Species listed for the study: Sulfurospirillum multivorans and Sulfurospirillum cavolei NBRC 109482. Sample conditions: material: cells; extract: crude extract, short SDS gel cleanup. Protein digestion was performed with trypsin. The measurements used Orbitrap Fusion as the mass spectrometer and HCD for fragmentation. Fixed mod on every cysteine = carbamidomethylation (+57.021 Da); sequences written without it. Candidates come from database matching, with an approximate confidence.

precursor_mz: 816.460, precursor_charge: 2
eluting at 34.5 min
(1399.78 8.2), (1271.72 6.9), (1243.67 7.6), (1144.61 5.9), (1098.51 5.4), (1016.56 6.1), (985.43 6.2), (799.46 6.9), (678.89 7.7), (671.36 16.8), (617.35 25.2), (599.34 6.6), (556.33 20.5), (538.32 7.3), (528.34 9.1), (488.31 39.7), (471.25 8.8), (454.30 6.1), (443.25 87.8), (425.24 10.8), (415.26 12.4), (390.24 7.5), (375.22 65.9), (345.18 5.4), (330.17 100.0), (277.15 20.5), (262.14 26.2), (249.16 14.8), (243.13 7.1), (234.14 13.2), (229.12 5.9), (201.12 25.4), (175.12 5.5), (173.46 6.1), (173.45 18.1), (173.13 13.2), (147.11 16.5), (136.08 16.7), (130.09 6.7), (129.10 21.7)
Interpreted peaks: [(147.11, "y(1)"), (234.14, "y(2)"), (277.15, "b(2)"), (390.24, "b(3)"), (129.10, "y(1)-H2O"), (130.09, "y(1)-NH3"), (345.18, "y(3)-NH3"), (249.16, "a(2)"), (136.08, "imm(Y)")]
Best match: LYIVQARPETVQSK
Probability correct: 0.90
Competing matches: none close
Modified residues: none
Chemical formula: C73H122N20O22
Calculated monoisotopic mass: 1630.9043 Da
Explained intensity: 17%
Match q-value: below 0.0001
Organism: Sulfurospirillum multivorans